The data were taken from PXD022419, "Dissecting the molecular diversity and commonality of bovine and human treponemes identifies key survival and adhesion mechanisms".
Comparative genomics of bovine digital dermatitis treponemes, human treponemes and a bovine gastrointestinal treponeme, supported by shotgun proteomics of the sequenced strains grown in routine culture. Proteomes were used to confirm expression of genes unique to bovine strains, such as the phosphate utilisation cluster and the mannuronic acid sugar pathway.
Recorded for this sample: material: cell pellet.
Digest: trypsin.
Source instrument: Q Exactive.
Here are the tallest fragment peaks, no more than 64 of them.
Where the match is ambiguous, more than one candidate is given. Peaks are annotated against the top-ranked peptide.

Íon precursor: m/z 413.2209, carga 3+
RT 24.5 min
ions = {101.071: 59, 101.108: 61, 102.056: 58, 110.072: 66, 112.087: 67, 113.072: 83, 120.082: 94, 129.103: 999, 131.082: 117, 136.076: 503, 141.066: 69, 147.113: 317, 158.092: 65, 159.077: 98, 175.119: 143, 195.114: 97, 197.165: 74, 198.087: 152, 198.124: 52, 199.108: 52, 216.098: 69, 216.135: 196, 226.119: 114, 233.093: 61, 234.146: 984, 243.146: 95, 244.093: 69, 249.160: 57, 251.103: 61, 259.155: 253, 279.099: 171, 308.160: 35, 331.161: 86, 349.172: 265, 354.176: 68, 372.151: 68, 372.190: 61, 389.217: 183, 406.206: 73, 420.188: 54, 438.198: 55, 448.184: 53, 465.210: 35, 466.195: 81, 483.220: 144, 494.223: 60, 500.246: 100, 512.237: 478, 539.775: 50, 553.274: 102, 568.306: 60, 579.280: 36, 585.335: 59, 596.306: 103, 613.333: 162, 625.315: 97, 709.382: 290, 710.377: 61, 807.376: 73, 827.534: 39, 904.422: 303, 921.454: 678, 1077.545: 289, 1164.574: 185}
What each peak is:
101.071 → imm Q
101.108 → a_1
102.056 → imm E
113.072 → b_2-H2O++
129.103 → y_1-H2O
136.076 → imm Y
147.113 → y_1
216.098 → int NE-CO
216.135 → y_2-H2O
226.119 → b_2-NH3
234.146 → y_2
243.146 → b_2
244.093 → int NE
251.103 → int YD-CO
279.099 → int YD
331.161 → y_3-H2O
349.172 → y_3
354.176 → b_3-H2O
372.151 → int NEQ
372.190 → b_3
483.220 → b_4-NH3
494.223 → y_4-H2O
500.246 → b_4
512.237 → y_4
585.335 → a_5
596.306 → b_5-NH3
613.333 → b_5
625.315 → y_5
709.382 → b_6-NH3
Putative peptide: KNEQLIYDSK
Certainty: 0.99
Modified residues: none; Precursor error: +4.7 ppm; Bonds covered: 8 of 9; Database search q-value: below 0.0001; Protein: Uncharacterized protein (FUT82_07425, A0A0B7GVD1); Neutral mass: 1236.641 Da; Order taken from the database: K1-N2